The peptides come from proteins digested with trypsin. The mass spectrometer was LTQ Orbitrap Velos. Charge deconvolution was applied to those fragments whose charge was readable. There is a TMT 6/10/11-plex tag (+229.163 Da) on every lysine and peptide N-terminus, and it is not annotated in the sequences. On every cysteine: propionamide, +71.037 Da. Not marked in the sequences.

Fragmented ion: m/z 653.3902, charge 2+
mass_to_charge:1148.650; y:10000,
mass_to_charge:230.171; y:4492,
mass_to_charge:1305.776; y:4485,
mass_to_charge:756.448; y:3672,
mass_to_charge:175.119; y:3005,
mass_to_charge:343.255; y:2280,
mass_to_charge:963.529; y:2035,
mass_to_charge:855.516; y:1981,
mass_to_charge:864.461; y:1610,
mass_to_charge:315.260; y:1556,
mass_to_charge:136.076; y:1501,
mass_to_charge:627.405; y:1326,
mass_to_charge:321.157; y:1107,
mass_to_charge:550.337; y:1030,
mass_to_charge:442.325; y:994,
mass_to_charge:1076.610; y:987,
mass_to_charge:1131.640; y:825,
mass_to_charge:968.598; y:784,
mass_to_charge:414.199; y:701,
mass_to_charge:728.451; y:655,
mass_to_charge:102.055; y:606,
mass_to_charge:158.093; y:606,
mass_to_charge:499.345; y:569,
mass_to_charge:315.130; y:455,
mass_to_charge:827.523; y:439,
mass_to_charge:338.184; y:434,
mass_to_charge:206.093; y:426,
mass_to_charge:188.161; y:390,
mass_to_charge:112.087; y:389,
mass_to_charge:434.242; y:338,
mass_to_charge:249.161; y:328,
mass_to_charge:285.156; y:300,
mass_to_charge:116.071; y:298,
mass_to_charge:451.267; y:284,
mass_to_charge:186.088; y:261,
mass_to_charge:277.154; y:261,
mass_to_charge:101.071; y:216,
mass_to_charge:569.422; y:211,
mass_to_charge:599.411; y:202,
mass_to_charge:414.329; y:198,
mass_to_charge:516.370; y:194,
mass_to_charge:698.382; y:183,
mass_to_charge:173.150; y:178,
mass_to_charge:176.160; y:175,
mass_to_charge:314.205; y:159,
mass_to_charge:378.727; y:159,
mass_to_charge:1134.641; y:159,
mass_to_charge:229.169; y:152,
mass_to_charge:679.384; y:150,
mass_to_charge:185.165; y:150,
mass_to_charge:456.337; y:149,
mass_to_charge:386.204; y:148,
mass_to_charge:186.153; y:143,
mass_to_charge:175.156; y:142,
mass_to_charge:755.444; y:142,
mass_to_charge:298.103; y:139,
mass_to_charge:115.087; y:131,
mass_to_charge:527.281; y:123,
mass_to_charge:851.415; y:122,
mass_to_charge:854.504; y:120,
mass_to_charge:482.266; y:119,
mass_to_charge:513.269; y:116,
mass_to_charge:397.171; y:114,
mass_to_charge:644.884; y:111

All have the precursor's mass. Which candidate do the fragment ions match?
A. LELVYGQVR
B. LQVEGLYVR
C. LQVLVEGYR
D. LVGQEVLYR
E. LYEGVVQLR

D, that is, LVGQEVLYR. Matched b and y ions per candidate: 5 for A, 7 for B, 7 for C, 15 for D and 5 for E.

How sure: 99%
Interpreted peaks:
- y1, 175.119
- y2, 338.184
- y3, 451.267
- y4, 550.337
- y5, 679.384
- y7, 864.461
- y8, 963.529
- y8 2+, 482.266
- b1, 343.255
- b2, 442.325
- b3, 499.345
- b4, 627.405
- b5, 756.448
- b6, 855.516
- b7, 968.598
- y1-NH3, 158.093
- y2-NH3, 321.157
- y3-NH3, 434.242
- a1, 315.260
- a2, 414.329
- a4, 599.411
- a5, 728.451
- a6, 827.523
- prec-NH3 2+, 644.884
- prec, 1305.776
- GQ internal, 186.088
- LY-CO internal, 249.161
- LY internal, 277.154
- VGQ internal, 285.156
- GQE internal, 315.130
- VGQE internal, 414.199
- Q immonium, 101.071
- E immonium, 102.055
- R-NH3 immonium, 112.087
- Y immonium, 136.076
- whole tag, 230.171